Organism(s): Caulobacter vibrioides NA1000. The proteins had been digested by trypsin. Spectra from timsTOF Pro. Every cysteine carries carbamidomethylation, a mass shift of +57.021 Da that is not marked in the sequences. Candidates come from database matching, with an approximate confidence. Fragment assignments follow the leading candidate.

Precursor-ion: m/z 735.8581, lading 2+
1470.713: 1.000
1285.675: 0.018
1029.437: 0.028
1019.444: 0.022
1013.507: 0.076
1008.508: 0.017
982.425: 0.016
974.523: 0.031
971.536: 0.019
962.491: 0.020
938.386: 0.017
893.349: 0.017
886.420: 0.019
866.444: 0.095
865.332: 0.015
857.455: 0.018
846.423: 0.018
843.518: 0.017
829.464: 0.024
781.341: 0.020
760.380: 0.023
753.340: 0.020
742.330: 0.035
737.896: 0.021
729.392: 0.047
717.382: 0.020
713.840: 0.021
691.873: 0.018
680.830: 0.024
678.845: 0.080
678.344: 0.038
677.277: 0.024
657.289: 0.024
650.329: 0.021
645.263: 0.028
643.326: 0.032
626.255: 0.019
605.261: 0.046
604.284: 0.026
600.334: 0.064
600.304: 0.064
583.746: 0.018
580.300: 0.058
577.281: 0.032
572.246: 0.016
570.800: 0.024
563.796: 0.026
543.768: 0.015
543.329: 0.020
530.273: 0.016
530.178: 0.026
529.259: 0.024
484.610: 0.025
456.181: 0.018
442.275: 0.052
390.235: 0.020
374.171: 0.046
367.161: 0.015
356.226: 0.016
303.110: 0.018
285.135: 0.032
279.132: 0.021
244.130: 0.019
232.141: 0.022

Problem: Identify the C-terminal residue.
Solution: Arginine [R].

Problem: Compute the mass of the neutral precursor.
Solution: In daltons, 1469.702, from (m/z − 1.00728) × 2.

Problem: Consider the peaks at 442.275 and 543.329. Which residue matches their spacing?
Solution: They sit 101.054 apart, and that matches threonine (T) (residue mass 101.048).

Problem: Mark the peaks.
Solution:
ion	m/z
y2	232.141
a3	244.130
y4	442.275
y5	543.329
y10^2	600.304
b5	605.261
y12^2	678.344
y7	729.392
b6	742.330
y8	866.444
y9	1013.507
b9	1029.437
precursor	1470.713

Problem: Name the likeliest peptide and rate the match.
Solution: DGVWFHEGTPIGR
Confidence in the match: 0.99

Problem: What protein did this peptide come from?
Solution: DUF1285 domain-containing protein (CCNA_00411, A0A0H3C596), residues 46 to 58.

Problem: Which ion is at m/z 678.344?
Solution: The m/z 678.344 peak is y12^2, meaning the last 12 residues (GVWFHEGTPIGR), charge 2+.

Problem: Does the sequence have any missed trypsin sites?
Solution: There are none.

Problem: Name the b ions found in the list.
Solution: b5, b6 and b9.